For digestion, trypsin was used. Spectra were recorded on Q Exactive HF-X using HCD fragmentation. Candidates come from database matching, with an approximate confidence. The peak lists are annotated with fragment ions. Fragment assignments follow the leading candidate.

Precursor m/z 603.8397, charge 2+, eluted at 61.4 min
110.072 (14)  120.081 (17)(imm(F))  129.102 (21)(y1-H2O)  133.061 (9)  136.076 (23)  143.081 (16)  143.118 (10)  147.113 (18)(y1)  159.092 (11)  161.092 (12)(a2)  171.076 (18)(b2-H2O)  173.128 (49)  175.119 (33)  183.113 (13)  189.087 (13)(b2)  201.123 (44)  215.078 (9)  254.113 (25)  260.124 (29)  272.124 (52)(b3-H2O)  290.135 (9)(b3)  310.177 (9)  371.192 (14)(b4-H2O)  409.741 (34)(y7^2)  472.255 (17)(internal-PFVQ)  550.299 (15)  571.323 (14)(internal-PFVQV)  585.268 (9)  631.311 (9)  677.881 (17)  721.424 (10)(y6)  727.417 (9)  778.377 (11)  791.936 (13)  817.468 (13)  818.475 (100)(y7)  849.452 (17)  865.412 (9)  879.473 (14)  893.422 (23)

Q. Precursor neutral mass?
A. 1205.665 Da, calculated as (m/z − 1.00728) × 2.

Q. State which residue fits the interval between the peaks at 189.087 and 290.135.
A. The spacing of 101.048 matches threonine (T), whose residue mass is 101.048.

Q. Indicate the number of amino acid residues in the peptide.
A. Peptide length = 11 residues.

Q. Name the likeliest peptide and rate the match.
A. TSTVPFVQVTK [secure]